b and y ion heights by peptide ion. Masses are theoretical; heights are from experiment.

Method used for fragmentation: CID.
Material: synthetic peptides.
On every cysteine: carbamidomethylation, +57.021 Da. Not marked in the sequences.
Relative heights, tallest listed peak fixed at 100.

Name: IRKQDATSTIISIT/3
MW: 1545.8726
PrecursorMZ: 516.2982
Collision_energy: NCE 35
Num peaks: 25
233.150 4 y2
270.192 1 b2
320.182 2 y3
321.190 1 b5^2+
398.287 2 b3
407.233 1 b7^2+
433.266 9 y4
450.749 3 b8^2+
501.272 7 b9^2+
526.346 1 b4
546.350 1 y5
557.814 3 b10^2+
614.356 13 b11^2+
639.351 1 y12^2+
641.373 2 b5
647.397 1 y6
657.872 11 b12^2+
712.410 1 b6
714.414 100 b13^2+
717.402 2 y13^2+
734.429 2 y7
813.458 1 b7
835.477 1 y8
900.490 1 b8
1021.541 1 y10

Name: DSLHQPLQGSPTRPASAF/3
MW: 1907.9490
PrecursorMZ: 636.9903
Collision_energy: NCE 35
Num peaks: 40
203.066 1 b2
227.108 1 b4^2+
237.123 3 y2
291.138 1 b5^2+
316.150 1 b3
324.155 1 y3
375.201 1 y7^2+
395.193 1 y4
396.206 7 b7^2+
423.727 22 y8^2+
453.209 2 b4
460.235 19 b8^2+
467.243 5 y9^2+
488.746 7 b9^2+
492.245 9 y5
495.754 7 y10^2+
532.262 51 b10^2+
559.783 5 y11^2+
581.268 7 b5
616.325 3 y12^2+
631.312 1 b12^2+
648.346 3 y6
664.852 2 y13^2+
678.321 1 b6
709.363 14 b13^2+
728.881 1 y14^2+
749.394 3 y7
791.405 10 b7
793.408 5 b15^2+
797.410 2 y15^2+
836.924 24 b16^2+
846.447 60 y8
872.442 100 b17^2+
897.468 1 y17^2+
919.463 6 b8
933.479 3 y9
976.485 3 b9
990.500 12 y10
1063.517 9 b10
1118.559 2 y11

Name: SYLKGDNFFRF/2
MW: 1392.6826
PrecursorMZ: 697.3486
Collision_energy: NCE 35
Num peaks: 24
251.103 17 b2
322.187 3 y2
364.187 9 b3
423.201 1 y6^2+
463.224 1 b8^2+
469.256 7 y3
492.282 2 b4
515.759 48 y8^2+
536.759 2 b9^2+
549.303 8 b5
572.301 40 y9^2+
614.809 86 b10^2+
616.324 6 y4
653.833 4 y10^2+
664.330 13 b6
730.367 25 y5
778.373 1 b7
845.394 10 y6
902.416 100 y7
925.441 1 b8
1030.510 30 y8
1072.510 1 b9
1143.595 9 y9
1228.611 1 b10

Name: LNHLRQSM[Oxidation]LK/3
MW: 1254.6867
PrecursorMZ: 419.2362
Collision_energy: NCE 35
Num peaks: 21
147.113 5 y1
183.100 5 b3^2+
204.120 1 y3^2+
228.134 16 b2
260.197 3 y2
317.693 6 b5^2+
365.193 14 b3
381.722 25 b6^2+
389.716 22 y6^2+
446.258 36 y7^2+
494.264 6 y4
498.756 13 b8^2+
514.787 100 y8^2+
555.298 27 b9^2+
571.809 52 y9^2+
622.323 2 y5
634.378 2 b5
762.437 1 b6
778.424 1 y6
891.508 1 y7
996.504 1 b8

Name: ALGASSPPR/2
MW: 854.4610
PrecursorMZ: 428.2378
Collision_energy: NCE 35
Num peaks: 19
175.119 1 y1
185.128 28 b2
242.150 14 b3
272.148 2 y5^2+
272.172 2 y2
307.666 1 y6^2+
313.187 35 b4
336.177 5 y7^2+
369.224 36 y3
392.719 8 y8^2+
400.219 18 b5
456.257 33 y4
487.251 15 b6
543.289 67 y5
584.304 1 b7
614.326 8 y6
671.347 100 y7
681.357 1 b8
784.431 1 y8

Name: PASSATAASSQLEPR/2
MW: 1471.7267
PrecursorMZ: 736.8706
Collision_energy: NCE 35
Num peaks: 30
256.129 8 b3
272.172 86 y2
343.161 2 b4
401.214 30 y3
414.198 9 b5
444.233 1 y8^2+
514.298 22 y4
515.246 16 b6
565.794 1 y11^2+
586.283 19 b7
609.310 1 y12^2+
642.357 18 y5
652.826 4 y13^2+
657.320 31 b8
688.344 1 y14^2+
729.389 48 y6
744.352 4 b9
816.421 100 y7
831.384 6 b10
887.458 95 y8
958.495 62 y9
959.443 31 b11
1059.543 76 y10
1072.527 41 b12
1130.580 13 y11
1201.570 86 b13
1217.612 12 y12
1298.622 1 b14
1304.644 13 y13
1375.681 3 y14

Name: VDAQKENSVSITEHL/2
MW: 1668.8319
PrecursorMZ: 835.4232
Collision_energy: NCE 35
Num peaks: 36
269.161 18 y2
286.140 3 b3
398.203 7 y3
414.198 9 b4
443.237 1 y8^2+
486.243 1 b9^2+
499.251 40 y4
500.259 5 y9^2+
542.293 7 b5
564.780 1 y10^2+
586.301 3 b11^2+
612.335 15 y5
628.828 19 y11^2+
671.336 25 b6
692.857 8 y12^2+
699.367 81 y6
701.346 3 b13^2+
728.376 100 y13^2+
769.876 84 b14^2+
785.379 30 b7
785.889 30 y14^2+
798.436 19 y7
872.411 9 b8
885.468 26 y8
971.479 39 b9
999.511 44 y9
1058.511 9 b10
1128.553 64 y10
1171.595 29 b11
1256.648 35 y11
1272.643 9 b12
1384.707 9 y12
1401.686 29 b13
1455.744 1 y13
1538.745 1 b14
1570.771 1 y14

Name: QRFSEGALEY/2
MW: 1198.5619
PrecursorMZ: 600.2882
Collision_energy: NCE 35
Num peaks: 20
182.081 4 y1
285.167 3 b2
311.124 7 y2
353.169 1 b6^2+
388.688 3 b7^2+
424.208 8 y3
432.235 2 b3
445.230 15 b8^2+
509.751 100 b9^2+
519.267 3 b4
536.259 1 y9^2+
552.266 4 y5
648.310 7 b5
681.309 2 y6
705.331 1 b6
768.341 1 y7
776.369 18 b7
889.453 36 b8
915.409 3 y8
1018.495 14 b9

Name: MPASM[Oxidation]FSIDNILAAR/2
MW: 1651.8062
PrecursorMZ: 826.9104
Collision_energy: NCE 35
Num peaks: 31
246.156 6 y2
300.138 19 b3
317.193 22 y3
386.719 1 y7^2+
387.170 5 b4
430.277 31 y4
443.261 2 y8^2+
534.205 15 b5
543.361 10 y5
560.311 1 y10^2+
633.829 3 y11^2+
657.404 43 y6
677.345 4 y12^2+
681.273 20 b6
761.390 97 y14^2+
768.305 8 b7
772.431 76 y7
881.390 9 b8
885.515 44 y8
972.547 100 y9
996.417 22 b9
1110.459 5 b10
1119.616 91 y10
1223.543 13 b11
1266.651 26 y11
1336.628 15 b12
1353.683 39 y12
1407.665 5 b13
1424.720 21 y13
1478.702 6 b14
1521.773 2 y14

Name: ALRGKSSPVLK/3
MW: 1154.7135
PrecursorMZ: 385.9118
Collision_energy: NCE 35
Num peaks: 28
147.113 23 y1
171.118 2 b3^2+
180.136 1 y3^2+
185.128 9 b2
228.663 25 y4^2+
260.197 11 y2
263.677 33 b5^2+
272.179 7 y5^2+
307.193 25 b6^2+
315.695 4 y6^2+
341.230 20 b3
350.709 30 b7^2+
359.265 11 y3
398.251 5 b4
399.235 9 b8^2+
448.769 32 b9^2+
456.318 63 y4
486.303 15 y9^2+
505.311 100 b10^2+
526.346 48 b5
543.350 28 y5
613.378 7 b6
630.382 26 y6
700.410 7 b7
758.477 1 y7
797.463 1 b8
815.499 6 y8
896.531 1 b9

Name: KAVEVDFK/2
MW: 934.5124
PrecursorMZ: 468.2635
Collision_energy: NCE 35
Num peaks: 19
147.113 2 y1
200.139 1 b2
254.642 1 y4^2+
264.163 1 b5^2+
294.181 92 y2
299.208 1 b3
319.163 1 y5^2+
368.697 1 y6^2+
395.211 1 b7^2+
404.216 1 y7^2+
409.208 1 y3
428.250 2 b4
508.277 4 y4
527.319 2 b5
637.319 4 y5
642.346 100 b6
736.388 13 y6
789.414 4 b7
807.425 29 y7